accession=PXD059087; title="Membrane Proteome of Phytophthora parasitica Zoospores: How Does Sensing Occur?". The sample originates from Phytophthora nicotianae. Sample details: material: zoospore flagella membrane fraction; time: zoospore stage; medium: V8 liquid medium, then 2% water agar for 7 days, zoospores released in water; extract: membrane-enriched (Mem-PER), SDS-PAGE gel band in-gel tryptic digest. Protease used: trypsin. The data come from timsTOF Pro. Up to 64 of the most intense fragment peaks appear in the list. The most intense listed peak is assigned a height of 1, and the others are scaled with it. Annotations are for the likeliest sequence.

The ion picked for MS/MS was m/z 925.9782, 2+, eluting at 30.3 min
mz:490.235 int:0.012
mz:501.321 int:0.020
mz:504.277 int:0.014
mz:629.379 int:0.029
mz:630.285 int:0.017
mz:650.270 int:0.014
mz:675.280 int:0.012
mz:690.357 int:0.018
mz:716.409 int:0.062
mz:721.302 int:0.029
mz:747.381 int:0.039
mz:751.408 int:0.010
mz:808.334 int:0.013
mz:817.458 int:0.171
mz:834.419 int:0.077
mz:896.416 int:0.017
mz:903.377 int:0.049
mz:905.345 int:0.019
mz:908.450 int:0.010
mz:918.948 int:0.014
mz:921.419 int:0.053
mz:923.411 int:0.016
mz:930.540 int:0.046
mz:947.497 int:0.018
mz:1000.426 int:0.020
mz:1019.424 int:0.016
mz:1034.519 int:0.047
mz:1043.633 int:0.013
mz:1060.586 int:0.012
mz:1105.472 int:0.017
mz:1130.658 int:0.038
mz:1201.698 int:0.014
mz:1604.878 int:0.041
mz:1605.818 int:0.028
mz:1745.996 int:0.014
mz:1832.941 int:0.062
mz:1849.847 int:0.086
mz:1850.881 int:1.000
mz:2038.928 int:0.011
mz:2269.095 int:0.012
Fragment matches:
| m/z | ion |
|---|---|
| 490.235 | b4 |
| 501.321 | y5 |
| 629.379 | y6 |
| 650.270 | b5 |
| 716.409 | y7 |
| 721.302 | b6 |
| 808.334 | b7 |
| 817.458 | y8 |
| 921.419 | b8 |
| 930.540 | y9 |
| 1043.633 | y10 |
| 1130.658 | y11 |
| 1201.698 | y12 |
Assignment: VFQDC(cam)ASLITSQGGVIR
How sure: very high
Not ruled out: none close
PTMs: carbamidomethylation on C5; Elemental formula: C79H131N23O26S; Calculated mass: 1849.9356 Da; Intensity explained: 23%; Bonds covered: 9 of 16; Precursor neutral mass: 1849.942 Da